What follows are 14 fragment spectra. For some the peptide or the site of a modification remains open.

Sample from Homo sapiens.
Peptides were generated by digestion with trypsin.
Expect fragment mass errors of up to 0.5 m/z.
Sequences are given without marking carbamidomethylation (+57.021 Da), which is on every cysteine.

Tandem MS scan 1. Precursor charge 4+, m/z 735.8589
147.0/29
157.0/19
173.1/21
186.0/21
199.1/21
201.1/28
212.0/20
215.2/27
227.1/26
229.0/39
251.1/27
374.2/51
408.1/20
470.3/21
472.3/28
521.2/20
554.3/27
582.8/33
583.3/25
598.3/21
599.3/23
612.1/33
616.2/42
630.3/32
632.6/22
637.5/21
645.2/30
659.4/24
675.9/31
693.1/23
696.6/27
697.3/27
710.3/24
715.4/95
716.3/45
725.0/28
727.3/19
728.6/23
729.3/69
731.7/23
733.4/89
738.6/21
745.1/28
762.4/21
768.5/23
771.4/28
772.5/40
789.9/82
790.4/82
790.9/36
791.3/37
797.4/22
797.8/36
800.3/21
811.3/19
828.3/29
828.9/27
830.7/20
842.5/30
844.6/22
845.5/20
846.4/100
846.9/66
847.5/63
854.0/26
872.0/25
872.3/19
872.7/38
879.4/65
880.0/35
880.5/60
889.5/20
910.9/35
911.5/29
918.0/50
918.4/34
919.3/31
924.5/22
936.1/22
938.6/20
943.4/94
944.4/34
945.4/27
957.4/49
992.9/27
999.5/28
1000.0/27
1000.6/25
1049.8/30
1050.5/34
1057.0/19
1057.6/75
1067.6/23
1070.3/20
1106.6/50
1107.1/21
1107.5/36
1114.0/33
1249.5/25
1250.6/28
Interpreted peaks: no assignments
Ranking: no peptide assigned

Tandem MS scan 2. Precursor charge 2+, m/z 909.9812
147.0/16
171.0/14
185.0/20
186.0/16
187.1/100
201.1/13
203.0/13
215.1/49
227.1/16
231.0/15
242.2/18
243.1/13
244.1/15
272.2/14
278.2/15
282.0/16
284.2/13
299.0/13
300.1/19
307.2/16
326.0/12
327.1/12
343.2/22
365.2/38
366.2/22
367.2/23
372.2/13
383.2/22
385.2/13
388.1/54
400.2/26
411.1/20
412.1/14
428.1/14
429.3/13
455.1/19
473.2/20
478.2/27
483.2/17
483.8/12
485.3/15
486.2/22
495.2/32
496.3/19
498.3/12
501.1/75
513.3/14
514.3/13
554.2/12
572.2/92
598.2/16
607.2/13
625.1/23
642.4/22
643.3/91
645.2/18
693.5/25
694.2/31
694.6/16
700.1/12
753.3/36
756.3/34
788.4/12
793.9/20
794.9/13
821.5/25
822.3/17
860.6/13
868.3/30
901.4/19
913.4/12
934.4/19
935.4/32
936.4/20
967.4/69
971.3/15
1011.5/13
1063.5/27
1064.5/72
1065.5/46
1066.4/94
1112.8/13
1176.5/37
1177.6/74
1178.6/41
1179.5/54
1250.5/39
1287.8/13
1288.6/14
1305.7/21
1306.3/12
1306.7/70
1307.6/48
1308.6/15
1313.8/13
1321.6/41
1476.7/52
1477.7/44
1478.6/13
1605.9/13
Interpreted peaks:
y1 +K 147.0
y2 +M 278.2
y3 +S 365.2
y4 +L 478.2
y5 +Q(deam) 607.2
y6 +S 694.2
y8 +LQ 935.4
y9 +E 1064.5
y10 +I 1177.6
y11 +E 1306.7
y13 +GL 1476.7
b2 +TL 215.1
b3 +Q 343.2
b4 +G 400.2
b5 +L 513.3
b6 +E 642.4
b4-NH3 383.2
b5-H2O 495.2
a2 187.1
a4 372.2
a5 485.3
y8 M+1 936.4
y9 M+1 1065.5
y10 M+1 1178.6
y11 M+1 1307.6
y13 M+1 1477.7
Ranking:
- TLQGLEIELQSQ(deam)LSMK, toss-up, 40%
- TIQGLEIELQSQ(deam)LSMK, toss-up, 40%
- TLQGLEIELQ(deam)SQLSMK, long shot, 15%

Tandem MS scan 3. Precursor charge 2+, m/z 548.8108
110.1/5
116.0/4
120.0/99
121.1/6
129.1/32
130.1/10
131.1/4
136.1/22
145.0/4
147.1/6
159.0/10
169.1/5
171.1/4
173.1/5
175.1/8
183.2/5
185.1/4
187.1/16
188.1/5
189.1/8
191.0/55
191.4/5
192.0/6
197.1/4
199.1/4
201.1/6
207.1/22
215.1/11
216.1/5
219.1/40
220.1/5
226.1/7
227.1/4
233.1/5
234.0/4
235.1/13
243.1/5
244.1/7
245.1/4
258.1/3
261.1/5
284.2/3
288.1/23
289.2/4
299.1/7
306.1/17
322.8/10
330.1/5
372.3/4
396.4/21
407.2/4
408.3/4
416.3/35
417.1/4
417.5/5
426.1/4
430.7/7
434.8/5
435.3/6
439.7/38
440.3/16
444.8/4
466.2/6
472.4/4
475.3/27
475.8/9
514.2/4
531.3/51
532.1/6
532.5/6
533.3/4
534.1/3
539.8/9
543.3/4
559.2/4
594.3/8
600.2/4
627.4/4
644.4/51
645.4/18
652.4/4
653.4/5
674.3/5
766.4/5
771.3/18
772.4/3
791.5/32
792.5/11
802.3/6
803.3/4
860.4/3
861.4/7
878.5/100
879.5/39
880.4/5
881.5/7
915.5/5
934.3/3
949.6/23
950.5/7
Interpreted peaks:
y1 +R(me) 189.1
y3 +KV 416.3
y4 +D 531.3
y5 +I 644.4
y5++ 322.8
y6 +F 791.5
y7 +S 878.5
y7++ 439.7
y8 +A 949.6
y8++ 475.3
b2 +FA 219.1
b3 +S 306.1
y1-H2O 171.1
y7-NH3 861.4
b2-H2O 201.1
b4-H2O 435.3
a2 191.0
b3-H2O or y2 288.1
y6++ or b7-H2O++ 396.4
p-H2O++ 539.8
y5 M+1 645.4
y6 M+1 792.5
y7 M+1 879.5
y8 M+1 950.5
Ranking:
- FASFIDKVR(me), toss-up, 45%
- FASFIDK(me)VR, toss-up, 45%

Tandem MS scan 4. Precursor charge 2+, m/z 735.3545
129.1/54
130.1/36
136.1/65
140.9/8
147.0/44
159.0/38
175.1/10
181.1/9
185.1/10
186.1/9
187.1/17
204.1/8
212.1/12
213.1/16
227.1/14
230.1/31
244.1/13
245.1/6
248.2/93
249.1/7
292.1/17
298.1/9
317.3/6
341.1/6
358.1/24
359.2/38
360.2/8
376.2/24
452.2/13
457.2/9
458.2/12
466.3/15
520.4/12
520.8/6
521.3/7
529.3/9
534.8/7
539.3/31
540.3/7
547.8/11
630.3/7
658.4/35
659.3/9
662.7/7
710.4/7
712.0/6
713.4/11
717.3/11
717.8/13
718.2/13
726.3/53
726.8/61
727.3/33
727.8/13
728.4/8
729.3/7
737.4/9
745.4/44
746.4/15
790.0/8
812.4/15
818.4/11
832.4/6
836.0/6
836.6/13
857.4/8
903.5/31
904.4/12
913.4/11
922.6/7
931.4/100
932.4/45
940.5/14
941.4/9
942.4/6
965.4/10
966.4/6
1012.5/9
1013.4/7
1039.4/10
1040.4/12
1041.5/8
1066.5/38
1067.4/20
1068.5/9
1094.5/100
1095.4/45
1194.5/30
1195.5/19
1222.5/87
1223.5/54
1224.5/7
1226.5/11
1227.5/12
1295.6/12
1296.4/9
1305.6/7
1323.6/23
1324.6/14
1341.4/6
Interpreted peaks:
y1 +K 147.0
y2 +T 248.2
y3 +Q 376.2
y4 +Y 539.3
y6 +SW 812.4
y7 +E 941.4
y8 +A 1012.5
y10 +AE(me) 1226.5
b2 +SR 244.1
b4 +AE(me) 458.2
b5 +A 529.3
b6 +E 658.4
b7 +S 745.4
b8 +W 931.4
b8++ 466.3
b9 +Y 1094.5
b9++ 547.8
b10 +Q 1222.5
b11 +T 1323.6
y1-H2O 129.1
b2-NH3 227.1
b3-NH3 298.1
b8-H2O 913.4
b11-H2O 1305.6
a6 630.3
a7 717.3
a11 1295.6
p-H2O++ 726.3
imm(Y) 136.1
imm(W) 159.0
y4 M+1 540.3
b6 M+1 659.3
b7 M+1 746.4
b8 M+1 932.4
y7 M+1 942.4
y8 M+1 1013.4
b9 M+1 1095.4
b10 M+1 1223.5
b11 M+1 1324.6
Ranking:
- SRAE(me)AESWYQTK, very likely, 85%
Formula: C64H96N18O22
Monoisotopic mass: 1468.6947 Da
Precursor mass error: -0.1 ppm
Share of listed intensity explained: 58%

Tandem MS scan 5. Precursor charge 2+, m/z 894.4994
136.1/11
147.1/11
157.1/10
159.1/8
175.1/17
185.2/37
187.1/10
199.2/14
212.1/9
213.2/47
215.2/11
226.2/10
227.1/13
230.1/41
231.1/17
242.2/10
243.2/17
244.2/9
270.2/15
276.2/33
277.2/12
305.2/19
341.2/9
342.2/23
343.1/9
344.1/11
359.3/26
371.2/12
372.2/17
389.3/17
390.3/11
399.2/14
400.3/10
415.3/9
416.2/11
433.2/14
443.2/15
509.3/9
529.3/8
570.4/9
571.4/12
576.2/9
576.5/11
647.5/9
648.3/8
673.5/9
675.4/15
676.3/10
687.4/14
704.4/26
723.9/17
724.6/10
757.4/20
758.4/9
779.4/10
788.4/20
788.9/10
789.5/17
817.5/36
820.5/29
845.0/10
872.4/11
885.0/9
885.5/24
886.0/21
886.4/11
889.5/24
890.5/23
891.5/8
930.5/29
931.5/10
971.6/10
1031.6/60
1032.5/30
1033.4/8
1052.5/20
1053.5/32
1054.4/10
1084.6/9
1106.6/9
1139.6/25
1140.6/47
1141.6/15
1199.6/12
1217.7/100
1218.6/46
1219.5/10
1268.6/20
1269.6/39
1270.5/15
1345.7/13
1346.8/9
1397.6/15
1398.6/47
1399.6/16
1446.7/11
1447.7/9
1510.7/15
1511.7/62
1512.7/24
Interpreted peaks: no assignments
Ranking: no reliable match

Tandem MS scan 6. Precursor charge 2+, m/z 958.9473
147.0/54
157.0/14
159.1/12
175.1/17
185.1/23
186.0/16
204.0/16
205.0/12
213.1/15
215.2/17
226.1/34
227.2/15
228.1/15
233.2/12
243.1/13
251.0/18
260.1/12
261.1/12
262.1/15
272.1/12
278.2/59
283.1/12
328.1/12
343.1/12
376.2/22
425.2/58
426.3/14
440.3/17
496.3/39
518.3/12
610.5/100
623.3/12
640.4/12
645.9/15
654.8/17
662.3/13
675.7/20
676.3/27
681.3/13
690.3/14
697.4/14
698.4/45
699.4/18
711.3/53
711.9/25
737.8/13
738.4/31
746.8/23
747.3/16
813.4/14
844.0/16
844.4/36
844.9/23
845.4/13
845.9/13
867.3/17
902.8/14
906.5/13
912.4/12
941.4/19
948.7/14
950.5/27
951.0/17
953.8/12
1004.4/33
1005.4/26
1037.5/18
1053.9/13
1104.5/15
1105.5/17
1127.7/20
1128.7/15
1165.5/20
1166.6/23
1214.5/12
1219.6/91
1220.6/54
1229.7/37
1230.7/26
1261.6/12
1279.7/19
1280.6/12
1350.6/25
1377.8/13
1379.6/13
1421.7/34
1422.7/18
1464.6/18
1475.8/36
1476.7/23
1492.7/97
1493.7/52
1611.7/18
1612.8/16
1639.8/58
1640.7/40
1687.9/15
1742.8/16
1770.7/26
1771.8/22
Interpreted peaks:
y1 +K 147.0
y2 +M 278.2
y3 +F 425.2
y4 +A 496.3
y6 +MA 698.4
y7 +D 813.4
y9 +YE 1105.5
y10 +R 1261.6
y12 +AE(me) 1475.8
y12++ 738.4
b2 +LA 185.1
b9 1104.5
b10 +D 1219.6
b10++ 610.5
b11 +M 1350.6
b12 +A 1421.7
b12++ 711.3
b13 +A 1492.7
b14 +F 1639.8
b15 +M 1770.7
y2-H2O 260.1
y2-NH3 261.1
y6-NH3 681.3
a14 1611.7
a15 1742.8
y3 M+1 426.3
y6 M+1 699.4
b10 M+1 1220.6
b12 M+1 1422.7
y12 M+1 1476.7
b13 M+1 1493.7
b14 M+1 1640.7
b15 M+1 1771.8
Ranking:
- LAEQAE(me)RYEDMAAFMK, toss-up, 50%
- LAE(me)QAERYEDMAAFMK, long shot, 30%
- LAEQAER(me)YEDMAAFMK, long shot, 5%
Source protein: 14-3-3 protein sigma (SFN, P31947)

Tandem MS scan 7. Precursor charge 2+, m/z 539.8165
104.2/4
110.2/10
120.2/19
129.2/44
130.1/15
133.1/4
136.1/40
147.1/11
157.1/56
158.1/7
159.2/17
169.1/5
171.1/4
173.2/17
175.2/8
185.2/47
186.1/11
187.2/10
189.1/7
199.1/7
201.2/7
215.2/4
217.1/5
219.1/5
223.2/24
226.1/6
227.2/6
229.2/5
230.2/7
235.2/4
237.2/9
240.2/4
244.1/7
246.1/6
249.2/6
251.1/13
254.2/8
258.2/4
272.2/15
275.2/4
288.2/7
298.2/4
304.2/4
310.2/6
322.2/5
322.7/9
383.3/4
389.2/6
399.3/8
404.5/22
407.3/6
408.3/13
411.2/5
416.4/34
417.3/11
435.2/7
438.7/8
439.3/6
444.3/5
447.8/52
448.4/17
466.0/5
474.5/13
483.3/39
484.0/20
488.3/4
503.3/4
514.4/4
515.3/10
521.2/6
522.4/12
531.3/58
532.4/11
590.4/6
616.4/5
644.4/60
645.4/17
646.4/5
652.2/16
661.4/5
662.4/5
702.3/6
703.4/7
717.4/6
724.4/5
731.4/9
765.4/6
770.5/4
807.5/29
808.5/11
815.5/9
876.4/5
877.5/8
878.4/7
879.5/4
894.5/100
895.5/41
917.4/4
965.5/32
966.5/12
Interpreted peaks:
y1 +R 175.2
y3 +K(me)V 416.4
y4 +D 531.3
y5 +L 644.4
y5++ 322.7
y6 +Y 807.5
y6++ 404.5
y7 +S 894.5
y7++ 447.8
y8 +A 965.5
y8++ 483.3
b2 +LA 185.2
b3 +S 272.2
b4 +Y 435.2
y3-NH3 399.3
y4-NH3 514.4
y7-NH3 877.5
b3-H2O 254.2
a3 244.1
a2 or y1-H2O 157.1
imm(Y) 136.1
y3 M+1 417.3
y4 M+1 532.4
y5 M+1 645.4
y6 M+1 808.5
y7 M+1 895.5
y8 M+1 966.5
Ranking:
- LASYLDK(me)VR, toss-up, 55%
- LASYLDKVR(me), long shot, 30%

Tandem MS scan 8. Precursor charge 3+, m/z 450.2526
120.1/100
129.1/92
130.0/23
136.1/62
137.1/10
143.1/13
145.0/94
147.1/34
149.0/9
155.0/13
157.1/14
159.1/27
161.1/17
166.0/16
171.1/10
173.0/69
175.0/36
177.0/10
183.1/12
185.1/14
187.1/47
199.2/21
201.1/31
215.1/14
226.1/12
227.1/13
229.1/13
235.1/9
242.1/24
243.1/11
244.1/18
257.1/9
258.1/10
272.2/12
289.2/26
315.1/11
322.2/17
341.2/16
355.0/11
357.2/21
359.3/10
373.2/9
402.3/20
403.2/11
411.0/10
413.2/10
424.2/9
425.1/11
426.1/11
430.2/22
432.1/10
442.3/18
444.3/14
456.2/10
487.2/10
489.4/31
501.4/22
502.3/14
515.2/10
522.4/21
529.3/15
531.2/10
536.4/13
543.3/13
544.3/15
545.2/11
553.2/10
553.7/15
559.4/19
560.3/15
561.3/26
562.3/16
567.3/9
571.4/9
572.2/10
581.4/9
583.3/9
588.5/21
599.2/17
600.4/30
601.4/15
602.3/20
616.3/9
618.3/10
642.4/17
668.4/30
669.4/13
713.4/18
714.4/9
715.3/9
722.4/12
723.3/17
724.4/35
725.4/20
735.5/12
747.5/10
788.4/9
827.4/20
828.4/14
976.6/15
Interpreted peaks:
y1 +K 147.1
y2 +K(me) 289.2
y3 +L 402.3
y4 +V 501.4
y5 +V 600.4
y6 +F 747.5
y8 +ND 976.6
b2 +TA 173.0
b3 +A 244.1
b4 +E 373.2
b4++ 187.1
b5 +N 487.2
y1-H2O 129.1
b3-H2O 226.1
a2 145.0
b6 or b11++ 602.3
imm(F) 120.1
y5 M+1 601.4
Ranking:
- TAAENDFVVLK(me)K, very likely, 90%
Formula: C61H101N15O19
Monoisotopic mass: 1347.7398 Da
Precursor mass error: -2.8 ppm
Share of listed intensity explained: 34%
Source protein: Keratin, type II cytoskeletal 4 (KRT4, P19013)

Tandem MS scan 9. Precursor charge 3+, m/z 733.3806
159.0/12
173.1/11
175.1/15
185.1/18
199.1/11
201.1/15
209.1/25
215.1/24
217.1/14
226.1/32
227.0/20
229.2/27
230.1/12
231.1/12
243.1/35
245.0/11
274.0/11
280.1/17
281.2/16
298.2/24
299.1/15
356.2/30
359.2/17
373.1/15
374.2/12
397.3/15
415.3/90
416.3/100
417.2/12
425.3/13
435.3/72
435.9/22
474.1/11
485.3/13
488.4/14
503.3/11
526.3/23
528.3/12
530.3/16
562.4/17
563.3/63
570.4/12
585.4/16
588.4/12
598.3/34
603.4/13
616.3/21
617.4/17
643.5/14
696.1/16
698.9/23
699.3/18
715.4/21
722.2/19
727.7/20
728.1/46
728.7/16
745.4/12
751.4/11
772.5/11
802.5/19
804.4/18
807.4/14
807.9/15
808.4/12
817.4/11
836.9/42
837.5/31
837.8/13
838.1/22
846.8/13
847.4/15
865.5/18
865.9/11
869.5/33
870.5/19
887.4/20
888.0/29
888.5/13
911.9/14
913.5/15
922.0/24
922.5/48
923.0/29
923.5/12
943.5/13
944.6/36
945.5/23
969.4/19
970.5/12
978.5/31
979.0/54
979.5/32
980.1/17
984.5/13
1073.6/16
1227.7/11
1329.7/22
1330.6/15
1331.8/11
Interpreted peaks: no assignments
Ranking: unidentified

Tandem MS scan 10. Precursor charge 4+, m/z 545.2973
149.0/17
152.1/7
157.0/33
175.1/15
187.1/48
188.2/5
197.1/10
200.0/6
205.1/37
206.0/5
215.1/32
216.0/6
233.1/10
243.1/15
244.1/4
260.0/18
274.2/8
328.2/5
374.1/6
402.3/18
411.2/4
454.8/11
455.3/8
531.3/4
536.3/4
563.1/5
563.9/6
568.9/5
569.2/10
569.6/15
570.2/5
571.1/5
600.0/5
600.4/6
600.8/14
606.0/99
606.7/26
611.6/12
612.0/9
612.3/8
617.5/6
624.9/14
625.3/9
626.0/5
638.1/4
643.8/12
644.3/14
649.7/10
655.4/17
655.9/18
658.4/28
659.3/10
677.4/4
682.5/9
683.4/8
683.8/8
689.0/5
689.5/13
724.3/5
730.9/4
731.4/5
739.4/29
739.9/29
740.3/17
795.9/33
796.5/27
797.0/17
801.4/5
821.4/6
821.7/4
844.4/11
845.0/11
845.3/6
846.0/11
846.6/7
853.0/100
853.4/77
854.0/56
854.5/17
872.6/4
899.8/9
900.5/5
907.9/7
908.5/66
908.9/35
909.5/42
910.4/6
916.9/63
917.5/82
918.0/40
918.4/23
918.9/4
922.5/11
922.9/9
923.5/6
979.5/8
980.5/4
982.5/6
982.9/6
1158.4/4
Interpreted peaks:
y1 +R 175.1
y2 +V 274.2
y3 +K 402.3
y5 +LE(me) 658.4
y7 +SY 908.5
y7++ 454.8
y8 +A 979.5
y10++ +RL 624.9
y11++ +D 682.5
y12++ +N 739.9
y13++ +L 795.9
y14++ +N 853.0
y14+++ 569.2
y15++ +Q 917.5
y15+++ 612.0
y16++ +M 982.5
y16+++ 655.4
b2 +IT 215.1
b10++ 600.8
b2-H2O 197.1
b3-H2O 328.2
a2 187.1
y5 M+1 659.3
y8 M+1 980.5
Ranking:
- ITMQNLNDRLASYLE(me)KVR, likely, 70%

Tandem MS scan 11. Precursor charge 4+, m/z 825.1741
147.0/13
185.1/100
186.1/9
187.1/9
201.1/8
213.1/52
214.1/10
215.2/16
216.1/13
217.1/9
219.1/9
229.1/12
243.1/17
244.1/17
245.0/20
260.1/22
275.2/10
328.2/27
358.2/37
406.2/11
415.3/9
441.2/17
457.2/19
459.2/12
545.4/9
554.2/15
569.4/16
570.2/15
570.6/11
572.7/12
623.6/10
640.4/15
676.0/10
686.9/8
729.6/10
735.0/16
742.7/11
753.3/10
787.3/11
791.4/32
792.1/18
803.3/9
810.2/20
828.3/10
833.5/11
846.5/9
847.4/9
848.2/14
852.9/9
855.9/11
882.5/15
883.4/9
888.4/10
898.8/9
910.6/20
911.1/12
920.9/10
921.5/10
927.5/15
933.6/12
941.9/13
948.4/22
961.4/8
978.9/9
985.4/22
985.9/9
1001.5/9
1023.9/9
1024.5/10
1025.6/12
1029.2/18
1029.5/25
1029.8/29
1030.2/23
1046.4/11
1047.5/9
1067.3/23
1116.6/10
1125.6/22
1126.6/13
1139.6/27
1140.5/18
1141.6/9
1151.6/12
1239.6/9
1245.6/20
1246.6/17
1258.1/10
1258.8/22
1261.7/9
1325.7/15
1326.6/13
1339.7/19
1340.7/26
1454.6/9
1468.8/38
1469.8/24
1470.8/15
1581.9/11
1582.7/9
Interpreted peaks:
y1 +K 147.0
y2 +K 275.2
y3 +M 406.2
y4 +Y 569.4
y5 +A 640.4
y6 +L 753.3
y7 +E 882.5
y8 +E(me) 1025.6
y9 +N 1139.6
y11 +SL 1339.7
y12 +E 1468.8
y12++ 735.0
y13 +I 1581.9
y13++ 791.4
y14++ +Q 855.9
y15++ +M 920.9
y16++ +E 985.9
b2 +VL 213.1
b3 +D 328.2
b4 +E 457.2
a2 185.1
y7 M+1 883.4
y9 M+1 1140.5
y12 M+1 1469.8
Ranking:
- VLDELTLSKTDLEMQIESLNE(me)ELAYMKK, likely, 70%
- VLDELTLSKTDLEMQIE(me)SLNEELAYMKK, long shot, 10%
- VLDELTLSKTDLEMQIESLNEE(me)LAYMKK, long shot, 5%
Source protein: Keratin, type I cytoskeletal 13 (KRT13, P13646)

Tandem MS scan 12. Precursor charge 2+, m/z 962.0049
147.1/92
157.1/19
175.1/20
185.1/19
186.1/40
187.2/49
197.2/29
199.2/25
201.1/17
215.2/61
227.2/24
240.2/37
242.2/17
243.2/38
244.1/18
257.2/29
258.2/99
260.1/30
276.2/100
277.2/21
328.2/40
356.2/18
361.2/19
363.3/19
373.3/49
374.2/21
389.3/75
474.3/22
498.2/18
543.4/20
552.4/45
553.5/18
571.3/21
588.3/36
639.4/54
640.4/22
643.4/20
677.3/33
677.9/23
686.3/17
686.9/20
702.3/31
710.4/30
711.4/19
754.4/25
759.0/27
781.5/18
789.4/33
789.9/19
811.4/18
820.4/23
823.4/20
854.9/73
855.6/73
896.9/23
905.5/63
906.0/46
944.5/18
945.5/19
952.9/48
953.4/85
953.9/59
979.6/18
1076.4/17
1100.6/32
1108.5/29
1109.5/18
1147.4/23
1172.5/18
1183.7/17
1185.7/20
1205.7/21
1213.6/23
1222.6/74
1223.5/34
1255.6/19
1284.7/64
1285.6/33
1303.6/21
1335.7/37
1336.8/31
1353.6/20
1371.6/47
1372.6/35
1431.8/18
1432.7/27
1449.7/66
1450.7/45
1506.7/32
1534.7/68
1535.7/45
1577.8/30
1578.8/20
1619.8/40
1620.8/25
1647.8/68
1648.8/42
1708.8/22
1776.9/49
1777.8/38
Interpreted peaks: no assignments
Ranking: unassigned

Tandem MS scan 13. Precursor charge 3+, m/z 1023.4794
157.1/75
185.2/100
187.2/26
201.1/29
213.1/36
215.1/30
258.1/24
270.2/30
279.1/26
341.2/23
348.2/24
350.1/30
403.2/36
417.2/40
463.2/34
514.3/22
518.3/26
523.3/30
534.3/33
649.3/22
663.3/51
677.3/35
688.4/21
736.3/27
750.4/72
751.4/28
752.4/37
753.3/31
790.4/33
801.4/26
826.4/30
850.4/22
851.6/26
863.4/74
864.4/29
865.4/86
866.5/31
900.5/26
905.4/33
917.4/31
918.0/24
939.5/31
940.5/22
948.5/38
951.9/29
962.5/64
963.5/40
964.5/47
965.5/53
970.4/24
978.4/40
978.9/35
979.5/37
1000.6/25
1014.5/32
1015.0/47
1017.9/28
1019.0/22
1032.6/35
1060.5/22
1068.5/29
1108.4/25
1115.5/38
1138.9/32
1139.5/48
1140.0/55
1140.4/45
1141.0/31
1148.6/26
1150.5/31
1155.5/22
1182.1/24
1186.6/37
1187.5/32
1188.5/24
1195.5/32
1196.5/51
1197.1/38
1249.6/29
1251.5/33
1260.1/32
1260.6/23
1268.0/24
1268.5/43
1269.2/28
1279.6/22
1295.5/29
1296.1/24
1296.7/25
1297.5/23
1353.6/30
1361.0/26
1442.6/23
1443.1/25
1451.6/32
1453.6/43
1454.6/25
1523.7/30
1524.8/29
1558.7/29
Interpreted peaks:
y3 +NNR 403.2
y4 +D 518.3
y7 +LSM(ox) 865.4
y8 +V 964.5
y10 +SV 1150.5
y11 +T 1251.5
y13 +SD 1453.6
y18++ 1032.6
y20++ +SQ 1140.0
y21++ +L 1196.5
y22++ +E(me) 1268.5
y24++ +DA 1361.0
y25++ +Y 1443.1
y25+++ 962.5
b2 +AL 185.2
b3 +Y 348.2
b4 +D 463.2
b5 +A 534.3
b6 +E(me) 677.3
b7 +L 790.4
b16-H2O++ 900.5
a6 649.3
a2 or y1-H2O 157.1
p-H2O+++ 1017.9
y7 M+1 866.5
y13 M+1 1454.6
Ranking:
- ALYDAE(me)LSQMQTHISDTSVVLSM(ox)DNNR, very likely, 90%
Formula: C127H206N36O48S2
Monoisotopic mass: 3067.4227 Da
Precursor mass error: -2.0 ppm
Share of listed intensity explained: 32%

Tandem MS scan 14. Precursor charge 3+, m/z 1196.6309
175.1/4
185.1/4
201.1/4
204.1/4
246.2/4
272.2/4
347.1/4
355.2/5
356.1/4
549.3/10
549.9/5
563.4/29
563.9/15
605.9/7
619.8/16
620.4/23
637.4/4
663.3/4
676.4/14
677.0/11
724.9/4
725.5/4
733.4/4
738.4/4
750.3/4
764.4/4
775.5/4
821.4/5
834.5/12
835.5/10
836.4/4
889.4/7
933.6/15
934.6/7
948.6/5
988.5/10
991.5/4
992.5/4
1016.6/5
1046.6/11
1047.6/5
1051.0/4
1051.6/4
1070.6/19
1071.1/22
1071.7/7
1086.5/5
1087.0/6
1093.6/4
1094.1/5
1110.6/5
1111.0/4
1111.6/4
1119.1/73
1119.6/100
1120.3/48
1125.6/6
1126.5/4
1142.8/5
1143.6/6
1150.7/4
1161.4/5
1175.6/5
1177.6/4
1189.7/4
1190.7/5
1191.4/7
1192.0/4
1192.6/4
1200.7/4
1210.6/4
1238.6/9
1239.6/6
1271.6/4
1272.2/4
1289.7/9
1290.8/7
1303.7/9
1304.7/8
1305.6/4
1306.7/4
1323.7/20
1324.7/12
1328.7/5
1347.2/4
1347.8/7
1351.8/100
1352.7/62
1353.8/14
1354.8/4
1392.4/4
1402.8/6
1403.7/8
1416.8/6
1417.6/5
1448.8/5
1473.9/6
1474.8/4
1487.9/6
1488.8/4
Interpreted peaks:
y1 +R 175.1
y2 +A 246.2
y5 +TCL 620.4
y6 +L 733.4
y7 +T 834.5
y8 +V 933.6
y9 +L 1046.6
y10 +E(me) 1189.7
y11 +N 1303.7
y12 +L 1416.8
y13 +A 1487.9
y19++ 1070.6
y20++ +P 1119.1
b6 663.3
b8 +PE 889.4
b9 +V 988.5
b10 +H 1125.6
b10++ 563.4
b11 +L 1238.6
b11++ 619.8
b12 +L 1351.8
b12++ 676.4
b13 +P 1448.8
b20++ 1086.5
a12 1323.7
y8 M+1 934.6
y9 M+1 1047.6
b10 M+1 1126.5
b11 M+1 1239.6
y11 M+1 1304.7
b12 M+1 1352.7
y12 M+1 1417.6
y13 M+1 1488.8
Ranking:
- SGNTFRPEVHLLPPPSEELALNE(me)LVTLTCLAR, very likely, 85%
Formula: C159H259N43O49S
Monoisotopic mass: 3586.8818 Da
Precursor mass error: -3.0 ppm
Share of listed intensity explained: 50%